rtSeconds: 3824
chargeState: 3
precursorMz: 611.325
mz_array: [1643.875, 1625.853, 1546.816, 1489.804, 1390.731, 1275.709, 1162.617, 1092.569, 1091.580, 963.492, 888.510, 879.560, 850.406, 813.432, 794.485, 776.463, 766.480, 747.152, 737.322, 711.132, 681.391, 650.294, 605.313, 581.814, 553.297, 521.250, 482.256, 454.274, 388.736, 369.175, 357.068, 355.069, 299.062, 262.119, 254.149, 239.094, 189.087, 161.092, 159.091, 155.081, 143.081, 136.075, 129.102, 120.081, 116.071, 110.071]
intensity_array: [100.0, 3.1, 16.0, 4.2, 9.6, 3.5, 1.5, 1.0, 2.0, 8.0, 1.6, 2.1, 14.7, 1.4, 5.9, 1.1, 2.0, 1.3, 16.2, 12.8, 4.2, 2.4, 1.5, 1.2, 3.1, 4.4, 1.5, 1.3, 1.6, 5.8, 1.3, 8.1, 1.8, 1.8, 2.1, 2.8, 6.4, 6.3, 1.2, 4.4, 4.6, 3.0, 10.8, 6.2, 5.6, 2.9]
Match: STPGVDLAKILSEMRSQ 99%
Mods: none
Molecular formula: C77H134N22O27S
Monoisotopic mass: 1830.9509 Da
Intensity explained: 72%
Bond coverage: 12 of 16
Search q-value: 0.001
From protein: Keratin, type I cytoskeletal 19 (Krt19, P19001)
Location: 242-258
Protein's organism: Mus musculus
Observed mass: 1830.953 Da
Peak labels:
* 155.081 = int. PG
* 161.092 = a2
* 189.087 = b2
* 254.149 = int. PGV
* 369.175 = int. PGVD
* 482.256 = y8^2
* 521.250 = y4
* 553.297 = int. PGVDLA
* 581.814 = y10^2
* 605.313 = precursor-18^3
* 650.294 = y5
* 737.322 = y6
* 813.432 = y15-18^2
* 850.406 = y7
* 963.492 = y8
* 1091.580 = y9
* 1162.617 = y10
* 1275.709 = y11
* 1390.731 = y12
* 1489.804 = y13
* 1546.816 = y14
* 1625.853 = y15-18
* 1643.875 = y15

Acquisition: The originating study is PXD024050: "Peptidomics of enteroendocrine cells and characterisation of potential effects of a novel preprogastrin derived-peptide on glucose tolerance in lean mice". The specimen is from Mus musculus. Digestion enzyme: none used. Tandem mass spectra were obtained on Q Exactive.